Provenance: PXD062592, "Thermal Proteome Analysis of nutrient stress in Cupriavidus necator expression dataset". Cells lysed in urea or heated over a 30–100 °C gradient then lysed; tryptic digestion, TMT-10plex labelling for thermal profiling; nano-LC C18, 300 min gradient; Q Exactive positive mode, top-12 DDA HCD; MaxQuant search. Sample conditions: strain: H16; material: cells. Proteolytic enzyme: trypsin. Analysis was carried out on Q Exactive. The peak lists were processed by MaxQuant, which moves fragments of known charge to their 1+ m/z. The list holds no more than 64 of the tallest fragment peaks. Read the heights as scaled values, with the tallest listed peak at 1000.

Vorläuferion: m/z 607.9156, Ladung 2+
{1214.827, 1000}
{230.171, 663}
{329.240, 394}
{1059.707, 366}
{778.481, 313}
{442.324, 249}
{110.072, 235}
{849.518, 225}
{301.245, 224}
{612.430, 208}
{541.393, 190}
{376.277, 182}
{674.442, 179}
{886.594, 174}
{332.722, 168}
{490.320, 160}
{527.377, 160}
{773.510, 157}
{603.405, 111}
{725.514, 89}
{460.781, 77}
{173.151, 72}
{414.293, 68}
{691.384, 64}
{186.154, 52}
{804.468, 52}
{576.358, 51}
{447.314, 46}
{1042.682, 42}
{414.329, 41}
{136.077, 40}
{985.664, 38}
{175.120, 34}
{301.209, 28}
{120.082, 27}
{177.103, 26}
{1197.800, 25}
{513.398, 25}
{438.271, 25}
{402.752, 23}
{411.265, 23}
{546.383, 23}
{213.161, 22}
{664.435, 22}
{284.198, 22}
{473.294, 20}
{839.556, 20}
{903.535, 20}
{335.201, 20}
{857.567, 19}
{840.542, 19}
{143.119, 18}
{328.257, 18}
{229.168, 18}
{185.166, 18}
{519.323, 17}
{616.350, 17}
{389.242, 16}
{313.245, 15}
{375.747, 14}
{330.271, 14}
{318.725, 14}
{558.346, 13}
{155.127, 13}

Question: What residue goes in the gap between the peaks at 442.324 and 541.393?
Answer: Delta = 99.069; match: valine (V) (residue mass 99.068).

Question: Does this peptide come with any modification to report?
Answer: Yes, the peptide carries a TMT 6/10/11-plex tag on the N-terminus and a TMT 6/10/11-plex tag on K7.

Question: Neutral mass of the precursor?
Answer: Using (m/z − 1.00728) × 2, the mass is 1213.817 Da.

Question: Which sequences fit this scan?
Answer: [TMT6plex]-VIVAINK[TMT6plex]
Probability correct: 99%

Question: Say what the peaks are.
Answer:
mz,ion
1214.827,parent
230.171,tag ion
329.240,b1
442.324,b2
301.245,a1
612.430,b4
541.393,b3
376.277,y1
674.442,y4
886.594,y6
490.320,y2
773.510,y5
603.405,y3
725.514,b5
414.329,a2
513.398,a3
284.198,internal IVA
473.294,y2-NH3
839.556,b6

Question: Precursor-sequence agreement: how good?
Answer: The calculated m/z comes out at 607.9155, for an error of +0.2 ppm.

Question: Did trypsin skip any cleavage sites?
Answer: The peptide contains none.